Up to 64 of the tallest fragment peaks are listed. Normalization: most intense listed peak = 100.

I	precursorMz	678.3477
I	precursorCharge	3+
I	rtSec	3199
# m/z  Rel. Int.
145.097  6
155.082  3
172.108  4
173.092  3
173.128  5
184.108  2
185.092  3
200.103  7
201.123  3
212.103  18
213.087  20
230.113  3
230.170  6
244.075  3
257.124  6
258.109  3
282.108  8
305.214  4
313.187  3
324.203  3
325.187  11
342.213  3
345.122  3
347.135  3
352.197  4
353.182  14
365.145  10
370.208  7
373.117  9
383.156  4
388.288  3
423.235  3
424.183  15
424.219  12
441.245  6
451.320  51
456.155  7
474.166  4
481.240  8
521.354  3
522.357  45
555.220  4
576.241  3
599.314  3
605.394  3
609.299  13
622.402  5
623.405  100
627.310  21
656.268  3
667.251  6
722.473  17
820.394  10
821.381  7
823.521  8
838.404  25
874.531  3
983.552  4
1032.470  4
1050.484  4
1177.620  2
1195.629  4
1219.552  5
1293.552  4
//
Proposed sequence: QAGLAGEPNPDC[Carbamidomethyl]TVTAK[TMTpro] (confident)
PTMs: carbamidomethylation on C12 and a TMTpro tag on K17
Matched intensity: 84%
Observed mass: 2032.021 Da
Order not shown by the fragments: Q1-A2, G6-E7, P8-N9, P10-D11
Marked peaks: 623.405 y3, 451.320 y1, 522.357 y2, 838.404 b9, 627.310 b7, 213.087 int PD, 212.103 int PN, 722.473 y4, 424.183 int PNPD, 353.182 b4-NH3, 609.299 b7-H2O, 424.219 b5-NH3, 820.394 b9-H2O, 373.117 int PDC[Carbamidomethyl], 823.521 y5, 481.240 b6-NH3, 200.103 b2, 370.208 b4, 821.381 b9-NH3, 257.124 b3, 145.097 int TA-CO, 441.245 b5, 173.128 int TV-CO, 172.108 a2, 305.214 tag ion, 1050.484 b11, 1195.629 y8, 983.552 y6, 474.166 int PDC[Carbamidomethyl]T, 352.197 b4-H2O, 1032.470 b11-H2O, 1293.552 b13-H2O, 599.314 a7, 258.109 int AGE, 605.394 y3-H2O, 201.123 int TV, 423.235 b5-H2O, 342.213 a4, 185.092 int PD-CO, 173.092 int TA, 155.082 int TA-H2O, 313.187 int AGLA, 1177.620 y8-H2O, 184.108 int PN-CO

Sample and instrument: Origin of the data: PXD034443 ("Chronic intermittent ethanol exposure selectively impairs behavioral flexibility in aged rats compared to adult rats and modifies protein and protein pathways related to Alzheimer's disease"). Derived from Rattus norvegicus. The sample: material: hippocampus; time: young adult (8 weeks old at start); tmt mix: ethanol gavage and water gavage rats; fraction: 9. The protease used was trypsin. Recorded on Q Exactive HF.